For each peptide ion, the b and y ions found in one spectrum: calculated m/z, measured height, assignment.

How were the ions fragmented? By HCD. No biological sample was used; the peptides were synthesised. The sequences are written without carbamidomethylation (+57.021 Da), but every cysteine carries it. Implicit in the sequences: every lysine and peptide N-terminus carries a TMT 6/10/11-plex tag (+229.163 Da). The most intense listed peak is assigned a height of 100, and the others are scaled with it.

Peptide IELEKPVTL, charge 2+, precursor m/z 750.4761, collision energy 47
pic 132.102 / 1 y1
pic 233.150 / 10 y2
pic 343.254 / 50 b1
pic 429.271 / 4 y4
pic 472.297 / 100 b2
pic 536.344 / 12 b5++
pic 584.871 / 3 b6++
pic 585.381 / 36 b3
pic 634.405 / 2 b7++
pic 714.424 / 43 b4
pic 786.529 / 6 y5
pic 915.571 / 8 y6
pic 1157.698 / 1 y8

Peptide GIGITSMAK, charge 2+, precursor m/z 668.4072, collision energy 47
pic 287.192 / 100 b1
pic 376.276 / 40 y1
pic 400.276 / 30 b2
pic 447.313 / 18 y2
pic 457.297 / 63 b3
pic 570.381 / 17 b4
pic 578.353 / 7 y3
pic 665.385 / 7 y4
pic 671.429 / 11 b5
pic 758.461 / 9 b6
pic 766.433 / 7 y5
pic 879.517 / 1 y6
pic 889.501 / 3 b7
pic 936.539 / 2 y7

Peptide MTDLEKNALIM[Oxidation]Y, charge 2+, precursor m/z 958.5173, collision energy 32
pic 329.117 / 5 y2
pic 361.211 / 6 b1
pic 442.201 / 2 y3
pic 462.258 / 3 b2
pic 577.285 / 23 b3
pic 588.839 / 6 b6++
pic 645.860 / 16 b7++
pic 681.379 / 53 b8++
pic 690.369 / 4 b4
pic 737.921 / 100 b9++
pic 794.463 / 89 b10++
pic 819.412 / 9 b5
pic 867.980 / 17 b11++
pic 1097.623 / 2 y7
pic 1176.670 / 3 b6
pic 1226.665 / 1 y8
pic 1290.713 / 5 b7
pic 1339.749 / 3 y9
pic 1361.750 / 6 b8
pic 1454.776 / 1 y10
pic 1474.834 / 7 b9
pic 1555.824 / 2 y11
pic 1587.918 / 3 b10

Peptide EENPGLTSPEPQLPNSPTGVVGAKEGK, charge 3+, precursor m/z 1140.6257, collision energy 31
pic 359.213 / 5 b1
pic 376.276 / 3 y1
pic 433.297 / 10 y2
pic 460.302 / 2 y4++
pic 488.255 / 10 b2
pic 495.821 / 2 y5++
pic 524.332 / 11 y6++
pic 562.340 / 6 y3
pic 573.866 / 6 y7++
pic 602.298 / 34 b3
pic 623.400 / 2 y8++
pic 651.911 / 7 y9++
pic 699.351 / 3 b4
pic 750.961 / 23 y11++
pic 756.373 / 9 b5
pic 794.477 / 13 y12++
pic 851.499 / 1 y13++
pic 869.457 / 25 b6
pic 900.025 / 100 y14++
pic 919.598 / 6 y4
pic 956.567 / 21 y15++
pic 970.504 / 28 b7
pic 990.635 / 4 y5
pic 1047.656 / 27 y6
pic 1057.536 / 47 b8
pic 1069.123 / 53 y17++
pic 1146.725 / 17 y7
pic 1182.170 / 18 y19++
pic 1225.686 / 10 y20++
pic 1245.793 / 2 y8
pic 1276.210 / 7 y21++
pic 1283.632 / 64 b10
pic 1302.815 / 7 y9
pic 1332.752 / 2 y22++
pic 1380.684 / 1 b11
pic 1403.862 / 3 y10
pic 1409.789 / 10 y24++
pic 1429.769 / 2 b24++
pic 1494.290 / 2 b25++
pic 1500.915 / 20 y11
pic 1508.743 / 10 b12
pic 1587.947 / 4 y12
pic 1621.827 / 23 b13
pic 1701.990 / 2 y13
pic 1799.043 / 23 y14
pic 1832.923 / 1 b15

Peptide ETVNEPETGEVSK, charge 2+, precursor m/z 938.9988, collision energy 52
pic 359.213 / 100 b1
pic 376.276 / 14 y1
pic 460.260 / 68 b2
pic 463.308 / 19 y2
pic 559.329 / 17 b3
pic 562.376 / 7 y3
pic 673.372 / 18 b4
pic 691.419 / 1 y4
pic 748.440 / 2 y5
pic 802.414 / 4 b5
pic 849.488 / 1 y6

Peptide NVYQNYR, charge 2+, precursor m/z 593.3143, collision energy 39
pic 175.119 / 94 y1
pic 338.182 / 15 y2
pic 344.213 / 65 b1
pic 443.282 / 100 b2
pic 452.225 / 11 y3
pic 580.284 / 12 y4
pic 606.345 / 81 b3
pic 734.403 / 62 b4
pic 743.347 / 34 y5
pic 842.416 / 29 y6
pic 848.446 / 53 b5

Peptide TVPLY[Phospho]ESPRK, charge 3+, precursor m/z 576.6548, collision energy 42
pic 315.218 / 26 y3++
pic 331.218 / 54 b1
pic 358.734 / 33 y4++
pic 376.276 / 38 y1
pic 423.256 / 4 y5++
pic 430.286 / 93 b2
pic 527.339 / 3 b3
pic 544.771 / 4 y6++
pic 629.430 / 4 y3
pic 640.423 / 44 b4
pic 649.839 / 100 y8++
pic 676.844 / 6 b9++
pic 716.462 / 6 y4
pic 845.504 / 3 y5
pic 883.453 / 7 b5
pic 1012.495 / 5 b6
pic 1088.534 / 3 y6
pic 1201.618 / 4 y7
pic 1298.671 / 11 y8